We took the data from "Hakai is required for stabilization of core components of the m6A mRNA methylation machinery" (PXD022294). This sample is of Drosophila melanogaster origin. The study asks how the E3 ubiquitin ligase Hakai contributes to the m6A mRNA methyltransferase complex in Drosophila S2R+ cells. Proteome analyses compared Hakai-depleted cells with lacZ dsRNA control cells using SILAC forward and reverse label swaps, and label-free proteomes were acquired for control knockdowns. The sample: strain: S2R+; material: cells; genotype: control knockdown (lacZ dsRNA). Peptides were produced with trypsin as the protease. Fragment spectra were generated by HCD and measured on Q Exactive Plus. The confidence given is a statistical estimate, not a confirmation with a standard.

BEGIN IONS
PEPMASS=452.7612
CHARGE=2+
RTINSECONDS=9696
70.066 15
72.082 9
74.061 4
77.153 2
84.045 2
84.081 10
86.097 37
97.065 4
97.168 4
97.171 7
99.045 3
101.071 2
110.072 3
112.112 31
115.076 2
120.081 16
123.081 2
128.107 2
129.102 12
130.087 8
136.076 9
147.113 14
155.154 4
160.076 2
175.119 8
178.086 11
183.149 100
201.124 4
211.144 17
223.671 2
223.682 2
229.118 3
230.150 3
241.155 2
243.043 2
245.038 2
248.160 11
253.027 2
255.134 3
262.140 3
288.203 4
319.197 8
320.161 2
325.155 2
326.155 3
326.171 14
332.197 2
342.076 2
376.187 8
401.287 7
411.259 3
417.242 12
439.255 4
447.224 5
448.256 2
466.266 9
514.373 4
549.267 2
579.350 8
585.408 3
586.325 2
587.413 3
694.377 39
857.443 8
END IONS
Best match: (+26.02)-ALDIFATK [75%]; else another sequence or form [25%]
Neutral mass: 903.508 Da
Labelled peaks:
147.113,y1 +K
248.160,y2 +T
319.197,y3 +A
466.266,y4 +F
579.350,y5 +I
694.377,y6 +D
211.144,b2 +(+26.02)-AL
326.171,b3 +D
439.255,b4 +I
586.325,b5 +F
129.102,y1-H2O
130.087,y1-NH3
230.150,y2-H2O
448.256,y4-H2O
70.066,a1
183.149,a2
411.259,a4
201.124,int LD-CO
229.118,int LD
320.161,int FAT
332.197,int IFA
376.187,int DIF
447.224,int DIFA
74.061,imm. T
84.081,imm. K-NH3
86.097,imm. L/I
120.081,imm. F